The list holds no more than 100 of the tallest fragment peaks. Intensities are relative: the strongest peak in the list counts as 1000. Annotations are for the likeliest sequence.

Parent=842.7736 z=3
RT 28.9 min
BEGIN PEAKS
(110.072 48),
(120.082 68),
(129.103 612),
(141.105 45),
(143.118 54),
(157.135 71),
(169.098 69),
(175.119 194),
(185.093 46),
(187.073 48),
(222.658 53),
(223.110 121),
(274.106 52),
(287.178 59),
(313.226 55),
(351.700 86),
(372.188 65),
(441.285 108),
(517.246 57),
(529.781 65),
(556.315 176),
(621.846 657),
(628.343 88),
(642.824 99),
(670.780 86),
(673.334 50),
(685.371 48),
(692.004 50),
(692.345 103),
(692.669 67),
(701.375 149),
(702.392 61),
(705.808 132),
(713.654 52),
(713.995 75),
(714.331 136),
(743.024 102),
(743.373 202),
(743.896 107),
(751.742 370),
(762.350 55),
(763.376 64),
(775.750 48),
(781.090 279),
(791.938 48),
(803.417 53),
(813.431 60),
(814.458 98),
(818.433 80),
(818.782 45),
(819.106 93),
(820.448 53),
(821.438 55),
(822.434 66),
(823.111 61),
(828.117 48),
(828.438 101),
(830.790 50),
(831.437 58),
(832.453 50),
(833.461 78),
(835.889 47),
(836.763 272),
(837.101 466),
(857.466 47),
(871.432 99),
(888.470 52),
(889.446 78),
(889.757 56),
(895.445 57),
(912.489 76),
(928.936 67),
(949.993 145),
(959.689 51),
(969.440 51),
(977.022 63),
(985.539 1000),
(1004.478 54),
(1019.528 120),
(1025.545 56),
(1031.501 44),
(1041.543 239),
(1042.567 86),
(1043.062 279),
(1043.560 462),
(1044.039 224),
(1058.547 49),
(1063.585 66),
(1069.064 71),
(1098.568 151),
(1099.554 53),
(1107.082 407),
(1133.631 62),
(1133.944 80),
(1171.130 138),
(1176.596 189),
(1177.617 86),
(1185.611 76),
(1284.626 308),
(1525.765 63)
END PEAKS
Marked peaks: 175.119 -> y1 +R, 222.658 -> y3^2 +LR, 287.178 -> y4^2 +E, 702.392 -> y5 +E, 351.700 -> y5^2, 831.437 -> y6 +E, 888.470 -> y7 +G, 1058.547 -> y9 +GL, 529.781 -> y9^2, 621.846 -> y11^2 +LA, 743.373 -> y13^2 +QD, 949.993 -> y17^2, 751.742 -> y20^3 +VVR, 274.106 -> b3 +ASD, 628.343 -> b6 +VVR, 685.371 -> b7 +G, 813.431 -> b8 +Q, 912.489 -> b9 +V, 1041.543 -> b10 +E, 1284.626 -> b12 +QD, 642.824 -> b12^2, 1525.765 -> b15 +LAG, 763.376 -> b15^2, 1176.596 -> b22^2, 556.315 -> y4-NH3, 871.432 -> y7-NH3, 1019.528 -> y18-NH3^2, 1069.064 -> y19-NH3^2, 836.763 -> p-H2O^3, 837.101 -> p-NH3^3
Matches:
1. ASDVVRGQVEQDLAGLGEEELRR	99%
Mods: none | Chemical formula: C104H176N34O39 | Precursor error: +6.2 ppm | Share of listed intensity explained: 37% | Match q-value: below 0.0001 | Source protein: Triosephosphate isomerase (tpiA, A0A8S0WVL2) | Location: 141-163 | Neutral mass: 2525.299 Da | Order taken from the database: A1-D3, V4-R6, Q11-D12, L13-A14, L21-R22
Looks chimeric with: ALKQDPAQAERIYNLIALNGGNR (3+), giving 313.226 -> b3, 441.285 -> b4, 517.246 -> y5, 701.375 -> y7, 814.458 -> y8

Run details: Source organism: Acididesulfobacillus acetoxydans. The sample: strain: DSM 29876; material: cells; medium: anoxic basal medium with glycerol and yeast extract; time: mid-exponential phase; treatment: sulfate as electron acceptor (20 mM sulfate). Peptides were generated by digestion with trypsin. Note that the data were acquired on Orbitrap Exploris 480 with HCD fragmentation.